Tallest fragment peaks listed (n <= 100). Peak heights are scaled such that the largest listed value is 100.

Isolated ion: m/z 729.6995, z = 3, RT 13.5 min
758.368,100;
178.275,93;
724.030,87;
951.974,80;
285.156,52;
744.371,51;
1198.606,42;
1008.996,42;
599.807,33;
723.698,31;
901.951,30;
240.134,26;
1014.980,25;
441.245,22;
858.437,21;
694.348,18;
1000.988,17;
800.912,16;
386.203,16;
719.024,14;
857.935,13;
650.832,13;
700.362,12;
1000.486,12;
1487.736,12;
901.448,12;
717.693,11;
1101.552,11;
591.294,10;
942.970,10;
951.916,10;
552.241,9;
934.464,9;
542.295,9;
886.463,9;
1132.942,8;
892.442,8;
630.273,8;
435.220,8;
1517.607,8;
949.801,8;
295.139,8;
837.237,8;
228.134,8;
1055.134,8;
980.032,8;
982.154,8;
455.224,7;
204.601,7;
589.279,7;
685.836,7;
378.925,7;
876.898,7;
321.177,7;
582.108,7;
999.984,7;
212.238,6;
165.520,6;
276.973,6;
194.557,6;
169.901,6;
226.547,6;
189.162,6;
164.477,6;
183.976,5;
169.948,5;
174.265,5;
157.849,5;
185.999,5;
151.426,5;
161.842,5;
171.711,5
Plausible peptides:
  K(ac)NTSNITSTPTNKPPENSSK, probability 0.90
Modified residues: acetylation on K1 | Calculated mass: 2186.0815 Da | Mass error: -2.2 ppm | Matched intensity: 62% | Taxon: Saccharomyces cerevisiae | Precursor neutral mass: 2186.077 Da | Residues the ladder does not order: T7-T9, T11-N12, P14-E16, S18-K20
Annotated peaks: 228.134 -> internal-NI, 285.156 -> b2, 321.177 -> y3, 386.203 -> b3, 435.220 -> y4, 441.245 -> internal-PTNK, 455.224 -> b4-H2O, 591.294 -> y11-NH3++, 599.807 -> y11++, 700.362 -> b6, 723.698 -> parent-H2O+++, 724.030 -> parent-NH3+++, 744.371 -> y14++, 758.368 -> y7, 800.912 -> y15++, 857.935 -> y16++, 858.437 -> y16++ 13C, 886.463 -> y8, 892.442 -> y17-H2O++, 901.448 -> y17++, 942.970 -> y18-H2O++, 951.974 -> y18++, 999.984 -> y19-H2O++, 1000.486 -> y19-H2O++ 13C, 1000.988 -> y19-H2O++ 13C2, 1008.996 -> y19++, 1101.552 -> y10, 1198.606 -> y11, 1487.736 -> y14

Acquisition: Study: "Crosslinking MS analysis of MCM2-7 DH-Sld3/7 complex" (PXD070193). This sample is of Saccharomyces cerevisiae origin. The sample: run type: fraction series; material: purified MCM2-7 double hexamer-Sld3/Sld7 protein complex; treatment: BS3 crosslinking; dose: 5 mM BS3; extract: tryptic peptides, size exclusion enriched crosslinked peptides; fraction: SEC fraction 7. The digest was prepared with trypsin. Acquisition was done on Orbitrap Fusion Lumos.